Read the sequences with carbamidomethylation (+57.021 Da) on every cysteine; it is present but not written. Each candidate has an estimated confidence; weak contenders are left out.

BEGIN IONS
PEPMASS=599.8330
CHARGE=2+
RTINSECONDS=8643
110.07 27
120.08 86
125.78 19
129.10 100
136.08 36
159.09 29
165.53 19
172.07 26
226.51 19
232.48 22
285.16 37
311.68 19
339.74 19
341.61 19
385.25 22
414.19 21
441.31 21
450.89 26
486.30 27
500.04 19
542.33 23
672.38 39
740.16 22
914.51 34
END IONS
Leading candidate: NGLELWTPLR
Assignment confidence: 99%
Also possible: none in contention
PTMs: none; Elemental formula: C55H87N15O15; Mass error: +0.7 ppm; Share of listed intensity explained: 32%; Cleavages seen: 6 of 9; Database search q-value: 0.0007; Taxon: Mus musculus; Precursor neutral mass: 1197.651 Da; Order not shown by the fragments: N1-G2, P8-R10
Peak assignments:
immonium W: 159.09
b2: 172.07
b3: 285.16
y3: 385.25
b4: 414.19
y4: 486.30
y5: 672.38
y7: 914.51

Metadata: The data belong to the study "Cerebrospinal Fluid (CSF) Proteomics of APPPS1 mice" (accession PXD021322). The sample was taken from Mus musculus. Sample conditions: material: cerebrospinal fluid; time: adult. Protein cleavage by trypsin. Precursors were fragmented using HCD; instrument: Q Exactive.